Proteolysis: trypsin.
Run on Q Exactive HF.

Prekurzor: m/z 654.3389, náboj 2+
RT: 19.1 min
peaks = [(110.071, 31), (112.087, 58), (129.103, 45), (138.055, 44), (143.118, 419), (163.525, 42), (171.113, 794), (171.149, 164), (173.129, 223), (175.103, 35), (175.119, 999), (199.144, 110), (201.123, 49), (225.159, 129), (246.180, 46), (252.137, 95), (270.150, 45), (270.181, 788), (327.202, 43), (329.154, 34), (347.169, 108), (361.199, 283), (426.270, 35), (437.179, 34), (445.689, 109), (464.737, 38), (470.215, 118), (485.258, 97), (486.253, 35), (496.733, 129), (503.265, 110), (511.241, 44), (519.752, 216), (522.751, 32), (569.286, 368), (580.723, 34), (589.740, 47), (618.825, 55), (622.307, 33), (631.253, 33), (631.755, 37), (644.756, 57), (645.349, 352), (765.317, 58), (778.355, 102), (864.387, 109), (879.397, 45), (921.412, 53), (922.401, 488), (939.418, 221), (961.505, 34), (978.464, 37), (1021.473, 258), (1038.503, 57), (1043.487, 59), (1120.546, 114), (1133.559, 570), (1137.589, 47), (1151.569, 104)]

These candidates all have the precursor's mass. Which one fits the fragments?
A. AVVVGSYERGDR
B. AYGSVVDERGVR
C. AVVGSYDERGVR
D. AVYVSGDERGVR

It is A, AVVVGSYERGDR. Looking at matched b and y ions, we get 14 for A, 3 for B, 9 for C and 5 for D.

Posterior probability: 0.99
Peak assignments: 112.087 R-17 immonium; 143.118 a2; 171.113 b2; 171.149 int. VV-28; 175.119 y1; 199.144 int. VV; 270.181 b3; 329.154 y3-18; 347.169 y3; 426.270 b5; 470.215 y8^2; 485.258 y4-18; 503.265 y4; 511.241 y9-17^2; 519.752 y9^2; 569.286 y10^2; 618.825 y11^2; 778.355 y6-17; 864.387 y7-18; 921.412 y8-18; 922.401 y8-17; 939.418 y8; 961.505 b9; 1021.473 y9-17; 1038.503 y9; 1120.546 y10-17; 1133.559 b11